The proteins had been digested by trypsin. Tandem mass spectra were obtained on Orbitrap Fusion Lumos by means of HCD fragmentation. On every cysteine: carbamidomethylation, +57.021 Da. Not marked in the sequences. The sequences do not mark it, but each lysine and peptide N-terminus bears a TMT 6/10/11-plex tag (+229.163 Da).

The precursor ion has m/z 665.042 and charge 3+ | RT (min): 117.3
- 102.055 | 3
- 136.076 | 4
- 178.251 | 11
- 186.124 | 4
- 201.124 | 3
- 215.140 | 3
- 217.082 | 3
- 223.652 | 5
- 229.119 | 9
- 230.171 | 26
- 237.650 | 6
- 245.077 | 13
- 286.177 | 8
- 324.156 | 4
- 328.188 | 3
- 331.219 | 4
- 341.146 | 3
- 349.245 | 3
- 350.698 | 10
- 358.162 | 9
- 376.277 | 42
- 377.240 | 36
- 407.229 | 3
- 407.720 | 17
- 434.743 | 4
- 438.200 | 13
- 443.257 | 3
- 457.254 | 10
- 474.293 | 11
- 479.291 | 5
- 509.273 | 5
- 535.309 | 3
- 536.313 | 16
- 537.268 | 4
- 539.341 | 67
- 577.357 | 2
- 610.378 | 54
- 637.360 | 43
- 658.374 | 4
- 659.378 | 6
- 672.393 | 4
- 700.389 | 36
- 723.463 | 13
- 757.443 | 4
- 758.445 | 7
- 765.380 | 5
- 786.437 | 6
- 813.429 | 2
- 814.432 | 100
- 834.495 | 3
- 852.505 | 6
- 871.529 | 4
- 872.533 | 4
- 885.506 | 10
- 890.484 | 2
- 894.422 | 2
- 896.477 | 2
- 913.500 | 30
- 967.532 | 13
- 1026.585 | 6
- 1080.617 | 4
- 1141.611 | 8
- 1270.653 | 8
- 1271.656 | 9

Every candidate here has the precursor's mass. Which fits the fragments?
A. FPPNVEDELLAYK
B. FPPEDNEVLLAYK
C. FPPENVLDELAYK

FPPENVLDELAYK, option C. Matched ions (b and y): 9 for A, 8 for B and 15 for C.

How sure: almost certain
Peak identities: 814.432 [b5], 539.341 [y2], 610.378 [y3], 376.277 [y1], 700.389 [b4], 377.240 [b1], 913.500 [b6], 230.171 [whole tag], 723.463 [y4], 967.532 [y6], 438.200 [int. PPEN], 245.077 [int. DE], 474.293 [b2], 885.506 [a6], 1271.656 [b9 isotope], 229.119 [int. LD], 358.162 [int. LDE], 1141.611 [b8], 1270.653 [b9], 786.437 [a5], 1026.585 [b7], 852.505 [y5], 1080.617 [y7], 537.268 [int. PPENV], 136.076 [Imm-Y], 324.156 [int. PPE], 672.393 [a4], 328.188 [int. VLD], 349.245 [a1], 201.124 [int. LD-CO], 217.082 [int. DE-CO], 102.055 [Imm-E], 834.495 [y5-H2O], 341.146 [int. PEN], 896.477 [b6-NH3]